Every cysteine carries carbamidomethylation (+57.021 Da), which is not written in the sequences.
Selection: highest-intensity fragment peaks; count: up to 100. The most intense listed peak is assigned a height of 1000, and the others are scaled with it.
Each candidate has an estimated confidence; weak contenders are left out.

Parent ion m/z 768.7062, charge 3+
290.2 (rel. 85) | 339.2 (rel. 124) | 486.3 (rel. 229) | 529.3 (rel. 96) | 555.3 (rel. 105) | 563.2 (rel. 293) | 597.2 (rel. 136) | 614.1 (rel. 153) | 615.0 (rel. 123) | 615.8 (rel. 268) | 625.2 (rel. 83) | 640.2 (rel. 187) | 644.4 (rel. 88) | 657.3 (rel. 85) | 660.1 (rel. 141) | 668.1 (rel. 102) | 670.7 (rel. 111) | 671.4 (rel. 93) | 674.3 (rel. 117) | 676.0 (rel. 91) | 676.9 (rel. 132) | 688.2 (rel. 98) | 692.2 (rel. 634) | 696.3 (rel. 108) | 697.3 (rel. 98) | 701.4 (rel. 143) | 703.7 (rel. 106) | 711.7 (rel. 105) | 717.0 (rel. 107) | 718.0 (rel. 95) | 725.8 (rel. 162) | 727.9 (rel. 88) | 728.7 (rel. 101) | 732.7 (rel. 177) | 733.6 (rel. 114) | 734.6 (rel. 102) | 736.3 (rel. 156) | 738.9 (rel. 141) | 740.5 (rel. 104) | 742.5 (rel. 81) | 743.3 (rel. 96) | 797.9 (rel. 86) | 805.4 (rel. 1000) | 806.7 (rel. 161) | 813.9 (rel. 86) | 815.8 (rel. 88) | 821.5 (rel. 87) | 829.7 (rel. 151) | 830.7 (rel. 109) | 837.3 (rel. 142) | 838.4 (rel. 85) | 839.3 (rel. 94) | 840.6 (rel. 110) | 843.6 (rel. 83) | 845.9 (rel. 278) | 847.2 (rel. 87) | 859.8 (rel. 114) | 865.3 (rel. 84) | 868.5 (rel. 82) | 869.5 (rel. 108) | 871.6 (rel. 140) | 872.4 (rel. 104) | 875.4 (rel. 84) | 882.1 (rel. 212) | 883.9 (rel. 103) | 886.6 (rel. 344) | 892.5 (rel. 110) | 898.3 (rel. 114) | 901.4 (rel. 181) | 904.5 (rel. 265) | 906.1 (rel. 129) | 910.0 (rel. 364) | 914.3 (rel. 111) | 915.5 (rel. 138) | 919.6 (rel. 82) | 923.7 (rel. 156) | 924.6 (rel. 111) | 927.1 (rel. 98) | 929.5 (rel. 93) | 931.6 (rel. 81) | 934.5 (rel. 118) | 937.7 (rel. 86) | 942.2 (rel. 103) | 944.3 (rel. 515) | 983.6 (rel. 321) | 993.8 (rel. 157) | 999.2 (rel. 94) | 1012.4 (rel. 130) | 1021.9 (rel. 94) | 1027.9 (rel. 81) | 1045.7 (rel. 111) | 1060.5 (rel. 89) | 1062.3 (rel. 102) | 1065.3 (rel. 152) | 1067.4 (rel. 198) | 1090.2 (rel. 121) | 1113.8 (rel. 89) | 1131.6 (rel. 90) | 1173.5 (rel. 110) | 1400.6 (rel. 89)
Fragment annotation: 290.2 is y2+, 563.2 is y4+, 692.2 is y5+, 805.4 is y6+, 904.5 is y7+, 1131.6 is y9+, 717.0 is y12++, 845.9 is y14++, 910.0 is y15++, 983.6 is y16++, 339.2 is b3+, 486.3 is b4+, 743.3 is b6+, 929.5 is b8+, 1060.5 is b9+, 1173.5 is b10+, 644.4 is b11++, 1400.6 is b12+, 871.6 is b15++, 674.3 is y5-H2O+
Best match: [-17.0265]-QNLFQEEGMINLVLECIDR 99%
Formula: C99H158N26O33S2
Calculated mass: 2303.0926 Da
Intensity explained: 32%
Neutral mass: 2303.097 Da

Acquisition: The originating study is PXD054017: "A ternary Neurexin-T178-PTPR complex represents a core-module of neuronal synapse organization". The study's record names Mus musculus and Rattus norvegicus. Sample details: material: brain membrane fraction; treatment: affinity purification with anti-GBRG2; method: Orbitrap Elite, CID top10. Proteolysis was carried out with trypsin. Fragment tolerance: 0.5 m/z.